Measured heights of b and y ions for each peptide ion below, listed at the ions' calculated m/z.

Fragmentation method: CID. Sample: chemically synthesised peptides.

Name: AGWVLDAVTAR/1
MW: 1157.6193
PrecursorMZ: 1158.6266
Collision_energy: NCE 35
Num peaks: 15
347.204 10 y3
414.214 20 b4
446.272 20 y4
517.309 999 y5
527.298 20 b5
632.336 30 y6
642.325 20 b6
713.362 80 b7
745.420 30 y7
812.430 100 b8
844.489 20 y8
913.478 40 b9
984.515 40 b10
1030.568 120 y9
1087.589 20 y10

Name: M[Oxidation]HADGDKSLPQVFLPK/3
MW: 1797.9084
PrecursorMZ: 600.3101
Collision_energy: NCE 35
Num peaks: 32
244.166 130 y2
252.663 10 y4++
285.102 170 b2
356.139 90 b3
357.250 50 y3
386.158 40 b7++
414.753 699 y7++
429.674 80 b8++
471.166 150 b4
486.216 320 b9++
504.318 50 y4
514.811 20 y9++
528.187 10 b5
534.743 40 b10++
578.858 799 y10++
603.386 50 y5
636.372 10 y11++
643.214 150 b6
648.306 50 b12++
664.882 210 y12++
722.396 300 y13++
731.445 70 y6
757.914 839 y14++
771.309 140 b7
778.382 330 b14++
826.909 150 b15++
828.498 999 y7
858.341 30 b8
941.582 60 y8
971.425 200 b9
1028.614 100 y9
1271.736 20 y11

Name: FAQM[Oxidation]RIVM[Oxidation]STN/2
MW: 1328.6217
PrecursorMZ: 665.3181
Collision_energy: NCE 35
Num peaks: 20
234.108 82 y2
321.140 143 y3
431.734 61 b7++
468.176 367 y4
494.207 20 b4
505.252 489 b8++
548.768 265 b9++
556.265 184 y9++
567.244 428 y5
591.784 61 y10++
599.291 877 b10++
650.308 102 b5
680.328 41 y6
763.392 326 b6
836.429 41 y7
862.460 999 b7
983.465 41 y8
1009.496 714 b8
1096.528 224 b9
1197.575 122 b10

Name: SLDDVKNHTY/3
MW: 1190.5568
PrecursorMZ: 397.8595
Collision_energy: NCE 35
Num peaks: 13
182.081 40 y1
201.123 190 b2
283.129 30 y2
316.150 40 b3
381.201 709 y6++
386.695 10 b7++
431.177 120 b4
438.714 30 y7++
455.225 30 b8++
496.228 999 y8++
505.749 70 b9++
534.231 10 y4
552.770 100 y9++

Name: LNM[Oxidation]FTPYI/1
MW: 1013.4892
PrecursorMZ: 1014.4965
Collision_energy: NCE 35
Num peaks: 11
295.165 40 y2
375.170 50 b3
392.218 130 y3
493.266 180 y4
522.238 30 b4
623.286 999 b5
640.334 40 y5
720.339 30 b6
787.370 80 y6
883.402 450 b7
901.412 30 y7

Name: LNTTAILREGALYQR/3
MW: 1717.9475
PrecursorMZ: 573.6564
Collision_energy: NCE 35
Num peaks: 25
228.134 214 b2
290.166 36 y4++
303.178 36 y2
329.182 71 b3
430.230 36 b4
442.272 36 b8++
466.241 250 y3
496.767 214 y8++
501.267 54 b5
506.793 36 b9++
535.304 36 b10++
553.309 571 y9++
579.325 125 y4
609.851 321 y10++
614.351 36 b6
627.364 143 b12++
645.370 464 y11++
650.362 54 y5
695.894 482 y12++
707.383 54 y6
708.896 54 b13++
746.418 999 y13++
772.925 36 b14++
803.439 268 y14++
836.426 71 y7

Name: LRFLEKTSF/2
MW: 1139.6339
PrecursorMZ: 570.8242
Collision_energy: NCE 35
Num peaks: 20
166.086 70 y1
253.118 330 y2
270.192 90 b2
330.197 10 b5++
354.166 60 y3
394.245 40 b6++
417.261 30 b3
436.232 110 y7++
444.769 579 b7++
482.261 170 y4
488.285 699 b8++
514.282 40 y8++
530.345 260 b4
611.304 50 y5
659.388 480 b5
724.388 20 y6
787.482 999 b6
871.456 130 y7
888.530 210 b7
975.562 40 b8

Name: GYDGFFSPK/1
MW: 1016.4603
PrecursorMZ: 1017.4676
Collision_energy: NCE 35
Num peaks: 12
331.198 180 y3
336.119 20 b3
393.140 10 b4
478.266 150 y4
540.209 40 b5
625.334 40 y5
682.356 999 y6
687.277 40 b6
774.309 210 b7
797.383 170 y7
871.362 40 b8
960.446 20 y8

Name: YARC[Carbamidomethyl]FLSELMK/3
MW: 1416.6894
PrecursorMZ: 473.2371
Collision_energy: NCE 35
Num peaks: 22
147.113 20 y1
235.108 31 b2
276.123 10 b4++
278.153 31 y2
304.160 71 y5++
349.658 102 b5++
360.702 51 y6++
391.237 112 y3
406.200 377 b6++
434.236 10 y7++
449.716 61 b7++
514.251 41 y8++
520.280 92 y4
551.240 41 b4
570.779 51 b9++
592.302 265 y9++
607.312 999 y5
627.820 255 y10++
636.299 20 b10++
698.308 112 b5
720.396 163 y6
811.392 41 b6

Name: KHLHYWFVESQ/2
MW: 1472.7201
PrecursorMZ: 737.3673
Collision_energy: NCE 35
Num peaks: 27
234.108 70 y2
266.161 40 b2
340.187 20 b5++
363.151 50 y3
379.245 60 b3
433.227 20 b6++
462.219 60 y4
506.761 40 b7++
516.304 140 b4
548.248 30 y8++
556.295 130 b8++
604.790 60 y9++
609.288 150 y5
620.817 290 b9++
664.333 999 b10++
673.320 400 y10++
679.367 240 b5
795.367 110 y6
865.447 230 b6
958.430 110 y7
1012.515 170 b7
1095.489 100 y8
1111.584 290 b8
1208.573 60 y9
1240.626 260 b9
1327.658 370 b10
1345.632 50 y10

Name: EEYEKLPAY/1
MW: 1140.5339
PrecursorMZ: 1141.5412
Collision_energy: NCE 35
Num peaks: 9
422.156 10 b3
463.255 20 y4
551.198 70 b4
591.350 30 y5
679.293 150 b5
792.377 999 b6
883.456 20 y7
889.430 20 b7
960.467 80 b8